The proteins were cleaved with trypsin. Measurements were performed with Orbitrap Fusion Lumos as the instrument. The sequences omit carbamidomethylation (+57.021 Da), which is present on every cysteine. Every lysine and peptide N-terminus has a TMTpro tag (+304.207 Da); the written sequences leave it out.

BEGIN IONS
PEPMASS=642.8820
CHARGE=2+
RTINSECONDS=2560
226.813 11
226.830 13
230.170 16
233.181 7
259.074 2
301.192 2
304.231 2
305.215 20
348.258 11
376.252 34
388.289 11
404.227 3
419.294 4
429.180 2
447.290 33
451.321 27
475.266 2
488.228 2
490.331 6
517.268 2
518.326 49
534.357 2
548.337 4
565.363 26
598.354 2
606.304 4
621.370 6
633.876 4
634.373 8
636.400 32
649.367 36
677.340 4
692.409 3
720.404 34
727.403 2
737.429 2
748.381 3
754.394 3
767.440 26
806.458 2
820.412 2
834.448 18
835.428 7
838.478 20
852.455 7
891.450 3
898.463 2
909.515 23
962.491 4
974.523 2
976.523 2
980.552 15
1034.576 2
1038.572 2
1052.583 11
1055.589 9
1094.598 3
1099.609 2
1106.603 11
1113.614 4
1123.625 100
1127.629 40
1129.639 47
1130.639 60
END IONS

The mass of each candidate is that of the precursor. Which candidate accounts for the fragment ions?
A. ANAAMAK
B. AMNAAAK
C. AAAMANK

The answer is AAAMANK, option C.

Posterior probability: 0.99
Annotated peaks: y1 (451.321), y2 (565.363), y3 (636.400), y4 (767.440), y5 (838.478), y6 (909.515), b1 (376.252), b2 (447.290), b3 (518.326), b4 (649.367), b5 (720.404), b6 (834.448), y2-NH3 (548.337), a1 (348.258), a2 (419.294), a3 (490.331), a4 (621.370), a5 (692.409), p-H2O^2+ (633.876), p-NH3^2+ (634.373), intact tag (305.215)